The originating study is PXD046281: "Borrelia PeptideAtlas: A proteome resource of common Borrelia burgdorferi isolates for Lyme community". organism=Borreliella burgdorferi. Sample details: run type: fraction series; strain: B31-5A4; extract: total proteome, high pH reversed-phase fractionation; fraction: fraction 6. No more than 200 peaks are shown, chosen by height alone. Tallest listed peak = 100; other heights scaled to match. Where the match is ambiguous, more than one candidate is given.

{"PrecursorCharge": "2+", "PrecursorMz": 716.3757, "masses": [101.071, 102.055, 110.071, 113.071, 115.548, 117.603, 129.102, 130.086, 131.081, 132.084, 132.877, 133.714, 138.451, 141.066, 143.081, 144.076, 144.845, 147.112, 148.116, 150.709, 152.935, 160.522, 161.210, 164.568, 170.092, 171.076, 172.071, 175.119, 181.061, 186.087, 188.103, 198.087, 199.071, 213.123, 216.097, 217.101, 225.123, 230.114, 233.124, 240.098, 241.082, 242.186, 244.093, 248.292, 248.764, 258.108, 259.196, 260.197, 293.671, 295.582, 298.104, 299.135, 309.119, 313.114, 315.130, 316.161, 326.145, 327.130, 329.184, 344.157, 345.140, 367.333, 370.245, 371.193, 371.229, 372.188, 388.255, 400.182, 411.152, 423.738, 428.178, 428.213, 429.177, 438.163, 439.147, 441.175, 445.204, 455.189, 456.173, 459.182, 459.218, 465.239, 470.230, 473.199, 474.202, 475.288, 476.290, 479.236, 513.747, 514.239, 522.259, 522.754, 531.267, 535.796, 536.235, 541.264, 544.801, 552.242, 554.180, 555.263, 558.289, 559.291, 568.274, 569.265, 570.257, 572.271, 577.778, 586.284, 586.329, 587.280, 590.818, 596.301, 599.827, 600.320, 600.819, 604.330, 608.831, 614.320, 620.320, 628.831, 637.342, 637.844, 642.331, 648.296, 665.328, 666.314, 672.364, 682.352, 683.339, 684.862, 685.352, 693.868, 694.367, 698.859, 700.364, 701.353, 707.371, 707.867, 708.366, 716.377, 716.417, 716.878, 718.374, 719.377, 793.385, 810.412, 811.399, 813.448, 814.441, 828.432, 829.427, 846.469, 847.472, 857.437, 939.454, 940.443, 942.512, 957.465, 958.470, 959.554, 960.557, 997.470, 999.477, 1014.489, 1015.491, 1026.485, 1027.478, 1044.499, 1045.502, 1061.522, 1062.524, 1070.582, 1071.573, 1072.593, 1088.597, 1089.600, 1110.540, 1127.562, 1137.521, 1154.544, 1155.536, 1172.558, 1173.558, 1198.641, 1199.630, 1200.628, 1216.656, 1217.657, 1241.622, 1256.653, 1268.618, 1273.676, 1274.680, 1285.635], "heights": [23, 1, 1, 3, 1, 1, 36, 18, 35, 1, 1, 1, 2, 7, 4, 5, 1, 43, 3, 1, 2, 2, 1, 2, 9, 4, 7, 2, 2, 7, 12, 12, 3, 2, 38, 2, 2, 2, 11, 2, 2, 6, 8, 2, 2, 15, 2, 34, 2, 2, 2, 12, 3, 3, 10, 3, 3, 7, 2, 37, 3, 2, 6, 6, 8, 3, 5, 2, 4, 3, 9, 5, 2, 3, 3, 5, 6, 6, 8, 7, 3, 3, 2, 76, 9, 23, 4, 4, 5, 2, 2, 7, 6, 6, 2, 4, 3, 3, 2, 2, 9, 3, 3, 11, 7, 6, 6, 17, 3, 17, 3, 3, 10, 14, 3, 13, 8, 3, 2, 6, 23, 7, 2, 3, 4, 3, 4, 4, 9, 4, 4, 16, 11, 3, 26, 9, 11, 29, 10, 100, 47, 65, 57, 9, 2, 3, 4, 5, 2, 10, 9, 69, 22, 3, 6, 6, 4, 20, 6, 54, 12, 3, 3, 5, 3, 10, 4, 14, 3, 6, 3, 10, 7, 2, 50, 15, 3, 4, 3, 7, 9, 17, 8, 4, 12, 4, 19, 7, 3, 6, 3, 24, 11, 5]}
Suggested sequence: IN(deam)DIEVFN(deam)PQLK, probability 0.90 / IN(deam)DEIVFN(deam)PQLK, probability 0.05
These differ by one swap of neighbours.
PTMs: deamidation on N2 and deamidation on N8; Calculated monoisotopic mass: 1430.7293 Da; Mass error: +5.3 ppm; Bond coverage: 7 of 11; Observed mass: 1430.737 Da
Fragment ions (first sequence): {"716.377": "prec^2", "846.469": "y7", "716.878": "prec^2 iso1", "1088.597": "y9", "147.112": "y1", "344.157": "b3", "129.102": "y1-H2O", "260.197": "y2", "707.867": "prec-NH3^2", "101.071": "Imm-Q", "847.472": "y7 iso1", "130.086": "y1-NH3", "1172.558": "b10", "586.284": "b5", "1089.600": "y9 iso1", "600.320": "y5", "1044.499": "b9", "707.371": "prec-H2O^2", "569.265": "b5-NH3", "1026.485": "b9-H2O", "1070.582": "y9-H2O", "708.366": "prec-NH3^2 iso1", "1155.536": "b10-NH3", "1173.558": "b10 iso1", "371.229": "y3-NH3", "327.130": "b3-NH3", "1154.544": "b10-H2O", "1071.573": "y9-H2O iso1", "242.186": "y2-H2O", "370.245": "y3-H2O", "535.796": "y9-H2O^2", "388.255": "y3", "1285.635": "b11", "1027.478": "b9-H2O iso1", "685.352": "b6", "148.116": "y1 iso1", "1268.618": "b11-NH3", "459.218": "internal VFN(deam)P", "1045.502": "b9 iso1", "316.161": "a3", "568.274": "b5-H2O", "326.145": "b3-H2O", "423.738": "y7^2", "544.801": "y9^2", "1072.593": "y9-H2O iso2", "102.055": "Imm-E"}